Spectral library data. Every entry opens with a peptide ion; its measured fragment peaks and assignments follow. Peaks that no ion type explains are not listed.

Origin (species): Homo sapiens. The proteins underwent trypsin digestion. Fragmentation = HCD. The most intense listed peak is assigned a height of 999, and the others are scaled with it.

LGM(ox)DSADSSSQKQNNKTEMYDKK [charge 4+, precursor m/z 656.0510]
129.102 999 y1-H2O
130.086 221 y1-NH3
143.118 223 a2
147.113 345 y1
171.112 464 b2
205.064 341 int(GM(ox))
263.068 207 int(M(ox)D)
275.207 995 y2
318.148 162 b3
320.090 250 int(GM(ox)D)
390.235 152 y3
553.298 180 y4
684.337 185 y5
690.832 161 y11-H2O++
691.323 168 y11-NH3++
699.838 173 y11++
763.881 192 y12++
768.684 176 y20+++
813.380 293 y6
871.429 210 y14++
871.926 246 y14++ iso1
914.426 540 y7
914.951 246 y15++
958.468 382 y16++
1007.462 185 y17-NH3++
1015.981 325 y17++
1051.490 374 y18++
1152.521 205 y20++
Match confidence: 99%